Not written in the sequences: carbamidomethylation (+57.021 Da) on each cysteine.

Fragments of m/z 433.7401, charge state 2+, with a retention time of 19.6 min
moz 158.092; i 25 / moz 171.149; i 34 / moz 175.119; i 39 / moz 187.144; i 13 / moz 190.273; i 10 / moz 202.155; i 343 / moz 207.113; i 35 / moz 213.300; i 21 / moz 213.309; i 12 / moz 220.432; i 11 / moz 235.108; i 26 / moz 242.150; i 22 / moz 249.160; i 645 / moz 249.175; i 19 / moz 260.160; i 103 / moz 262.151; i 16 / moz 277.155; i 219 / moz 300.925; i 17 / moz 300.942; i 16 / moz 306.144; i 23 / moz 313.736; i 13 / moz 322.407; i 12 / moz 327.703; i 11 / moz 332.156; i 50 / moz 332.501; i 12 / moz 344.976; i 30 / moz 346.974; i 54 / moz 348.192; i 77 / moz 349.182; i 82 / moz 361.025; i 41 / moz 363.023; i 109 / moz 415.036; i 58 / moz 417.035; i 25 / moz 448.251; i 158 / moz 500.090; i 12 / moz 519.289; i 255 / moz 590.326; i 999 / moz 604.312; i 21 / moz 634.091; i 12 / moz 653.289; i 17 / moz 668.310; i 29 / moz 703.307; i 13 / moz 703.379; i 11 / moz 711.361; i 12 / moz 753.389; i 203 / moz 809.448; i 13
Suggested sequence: LYAAVSSR
P(correct): 0.99
Mods: none; Elemental formula: C38H63N11O12; Precursor mass error: -0.1 ppm; Explained intensity: 72%; Bond coverage: 7 of 7; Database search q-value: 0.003; Residues whose order the peaks leave open: none
Ion assignments: y1-NH3+ (158.092); y1+ (175.119); int YA-CO (207.113); int YA (235.108); int AAV (242.150); a2+ (249.160); y2+ (262.151); b2+ (277.155); int YAA (306.144); y3-NH3+ (332.156); b3+ (348.192); y3+ (349.182); y4+ (448.251); y5+ (519.289); y6+ (590.326); y7+ (753.389)

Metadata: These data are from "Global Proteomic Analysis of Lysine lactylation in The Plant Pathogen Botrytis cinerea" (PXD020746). Sample details: organism: Botrytis cinerea; strain: B05.10; material: mycelium; genotype: wild type; medium: YEPD; extract: anti-lactyllysine enriched tryptic peptides. Proteolysis was carried out with trypsin. Spectra from Q Exactive HF, fragmentation method HCD.